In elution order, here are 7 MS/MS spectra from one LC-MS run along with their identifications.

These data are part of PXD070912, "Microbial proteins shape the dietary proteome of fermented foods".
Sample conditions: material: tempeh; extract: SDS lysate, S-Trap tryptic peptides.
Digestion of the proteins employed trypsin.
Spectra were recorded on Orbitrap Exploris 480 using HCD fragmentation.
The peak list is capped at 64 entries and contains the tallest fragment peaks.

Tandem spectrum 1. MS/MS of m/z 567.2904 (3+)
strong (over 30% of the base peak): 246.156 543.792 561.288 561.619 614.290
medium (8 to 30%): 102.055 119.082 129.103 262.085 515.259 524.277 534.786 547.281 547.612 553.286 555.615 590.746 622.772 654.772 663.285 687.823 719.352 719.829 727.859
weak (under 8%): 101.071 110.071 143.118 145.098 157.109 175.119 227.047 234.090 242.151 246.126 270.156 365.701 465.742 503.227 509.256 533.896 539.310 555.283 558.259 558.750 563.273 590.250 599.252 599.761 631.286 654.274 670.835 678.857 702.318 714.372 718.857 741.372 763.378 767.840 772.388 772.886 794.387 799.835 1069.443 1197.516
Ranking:
1. EAAARDAREAAARDAR, fairly high, 90%
Peak assignments: 102.055 (a1), 157.109 (y1-H2O), 175.119 (y1), 246.156 (y2), 365.701 (y7^2), 524.277 (y15^3), 534.786 (y10-H2O^2), 543.792 (y10^2), 561.288 (prec-H2O^3), 561.619 (prec-NH3^3), 614.290 (b6), 718.857 (b14-H2O^2), 719.352 (b14-NH3^2), 727.859 (b14^2), 763.378 (b15^2)
Apparently also in the isolation window: TC[+57.0215]LQQC[+57.0215]DSM[+15.9949]KQER [z=3] - 262.085 (b2), 503.227 (b4), 631.286 (b5), 794.387 (y6), 1069.443 (y8)

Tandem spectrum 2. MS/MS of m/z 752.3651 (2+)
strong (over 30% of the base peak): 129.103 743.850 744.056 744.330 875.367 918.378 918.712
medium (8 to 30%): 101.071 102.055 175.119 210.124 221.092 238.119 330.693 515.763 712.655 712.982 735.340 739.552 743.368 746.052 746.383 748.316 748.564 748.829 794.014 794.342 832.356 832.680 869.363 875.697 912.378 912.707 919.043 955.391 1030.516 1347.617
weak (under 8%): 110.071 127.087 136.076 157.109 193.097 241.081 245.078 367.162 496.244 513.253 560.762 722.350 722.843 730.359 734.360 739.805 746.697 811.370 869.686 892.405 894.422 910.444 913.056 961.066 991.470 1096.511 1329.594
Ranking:
1. RQNNPFHFSSNR, fairly high, 90%
Peak assignments: 101.071 (imm. Q), 110.071 (imm. H), 157.109 (y1-H2O), 175.119 (y1), 496.244 (y8^2), 513.253 (b4), 743.368 (prec-H2O^2), 743.850 (prec-NH3^2), 894.422 (b7), 991.470 (y8), 1329.594 (b11), 1347.617 (y11)
Apparently also in the isolation window: QRESYFVDAQPQQKEEGSK [z=3] - 811.370 (b6), 910.444 (b7), 1030.516 (y9), 1096.511 (b9)

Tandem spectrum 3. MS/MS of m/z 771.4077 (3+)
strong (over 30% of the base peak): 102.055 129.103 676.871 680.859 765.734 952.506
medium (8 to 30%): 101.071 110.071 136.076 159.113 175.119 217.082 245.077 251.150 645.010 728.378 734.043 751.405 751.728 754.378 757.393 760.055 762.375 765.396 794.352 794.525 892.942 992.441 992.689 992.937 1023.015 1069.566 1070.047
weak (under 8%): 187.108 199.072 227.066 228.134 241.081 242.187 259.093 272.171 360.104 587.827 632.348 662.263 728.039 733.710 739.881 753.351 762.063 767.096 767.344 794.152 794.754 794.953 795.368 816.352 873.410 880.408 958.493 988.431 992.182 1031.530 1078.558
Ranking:
1. LHENIARPSRADFYNPKAGR, fairly high, 90%
Peak assignments: 102.055 (imm. E), 110.071 (imm. H), 136.076 (imm. Y), 175.119 (y1), 251.150 (b2), 587.827 (b10^2), 645.010 (y17^3), 680.859 (b12^2), 733.710 (y19^3), 734.043 (y19^3 13C), 739.881 (y13^2), 754.378 (b13^2), 765.396 (prec-H2O^3), 765.734 (prec-NH3^3), 892.942 (b15^2), 952.506 (y8), 958.493 (y17-NH3^2), 1023.015 (y18-NH3^2), 1031.530 (y18^2), 1069.566 (b19^2)

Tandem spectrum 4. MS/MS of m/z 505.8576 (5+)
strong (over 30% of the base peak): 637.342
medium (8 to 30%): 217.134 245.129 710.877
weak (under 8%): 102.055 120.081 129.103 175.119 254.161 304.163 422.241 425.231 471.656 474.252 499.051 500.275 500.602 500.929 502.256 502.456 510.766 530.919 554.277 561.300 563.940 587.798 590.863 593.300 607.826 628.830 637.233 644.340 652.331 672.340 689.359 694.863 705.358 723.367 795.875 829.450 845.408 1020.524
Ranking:
1. KKDEEDKPHPQEEVIATEFQK, fairly high, 90%
Peak assignments: 102.055 (imm. E), 120.081 (imm. F), 129.103 (b2^2), 422.241 (y3), 502.256 (prec-H2O^5), 502.456 (prec-NH3^5), 530.919 (b13^3), 554.277 (b9^2), 563.940 (b14^3), 652.331 (y5), 705.358 (y6-H2O), 723.367 (y6), 795.875 (b13^2), 845.408 (b14^2)

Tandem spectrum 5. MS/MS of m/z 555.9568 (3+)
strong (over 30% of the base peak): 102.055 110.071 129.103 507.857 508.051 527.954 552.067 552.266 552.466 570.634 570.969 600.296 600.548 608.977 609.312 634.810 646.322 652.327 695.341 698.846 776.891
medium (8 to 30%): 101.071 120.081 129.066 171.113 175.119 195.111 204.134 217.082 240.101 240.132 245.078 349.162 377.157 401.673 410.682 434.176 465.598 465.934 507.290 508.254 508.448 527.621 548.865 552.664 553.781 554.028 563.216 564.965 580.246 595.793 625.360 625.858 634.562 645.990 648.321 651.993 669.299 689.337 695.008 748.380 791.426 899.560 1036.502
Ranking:
1. LGVTMKSEEKDLMGK, fairly high, 90%
Peak assignments: 102.055 (imm. E), 129.103 (y1-H2O), 171.113 (b2), 204.134 (y2), 648.321 (y11^2), 698.846 (y12^2), 748.380 (y13^2), 776.891 (y14^2), 1036.502 (y9)

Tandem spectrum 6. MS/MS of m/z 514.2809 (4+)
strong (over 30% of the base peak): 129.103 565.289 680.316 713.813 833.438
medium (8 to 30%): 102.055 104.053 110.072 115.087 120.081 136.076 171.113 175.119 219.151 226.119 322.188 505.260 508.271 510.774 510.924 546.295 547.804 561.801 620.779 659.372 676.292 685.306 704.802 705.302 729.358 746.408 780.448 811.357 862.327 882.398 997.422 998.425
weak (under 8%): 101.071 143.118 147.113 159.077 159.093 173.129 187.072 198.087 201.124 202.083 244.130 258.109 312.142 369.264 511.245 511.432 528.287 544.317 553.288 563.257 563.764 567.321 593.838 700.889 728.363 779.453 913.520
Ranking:
1. KFTFAGKDNIVSSLDNVAK, fairly high, 90%
Peak assignments: 120.081 (imm. F), 129.103 (y1-H2O), 147.113 (y1), 201.124 (y2-NH3), 505.260 (b9^2), 528.287 (y5-H2O), 546.295 (y5), 553.288 (b10-NH3^2), 561.801 (b10^2), 659.372 (y6), 746.408 (y7), 780.448 (b7), 833.438 (y8)
Apparently also in the isolation window: IGENKDAMDGWFR [z=3] - 171.113 (b2), 175.119 (y1), 322.188 (y2), 508.271 (y3), 565.289 (y4), 680.316 (y5), 728.363 (b7), 811.357 (y6), 882.398 (y7), 997.422 (y8)

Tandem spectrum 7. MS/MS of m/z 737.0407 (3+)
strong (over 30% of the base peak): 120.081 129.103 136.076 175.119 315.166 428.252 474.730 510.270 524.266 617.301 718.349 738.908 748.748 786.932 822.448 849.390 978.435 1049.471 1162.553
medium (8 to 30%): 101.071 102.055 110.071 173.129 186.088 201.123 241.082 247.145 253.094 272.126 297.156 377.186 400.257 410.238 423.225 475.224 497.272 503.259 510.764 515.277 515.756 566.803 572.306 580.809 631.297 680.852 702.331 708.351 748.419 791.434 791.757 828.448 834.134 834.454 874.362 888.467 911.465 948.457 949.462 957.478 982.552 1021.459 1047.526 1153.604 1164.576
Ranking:
1. VGDYMAPPPKPVPWNADLNK, fairly high, 90%
Peak assignments: 129.103 (a2), 136.076 (imm. Y), 272.126 (b3), 786.932 (y14^2), 822.448 (y15^2), 957.478 (y8), 1153.604 (y10)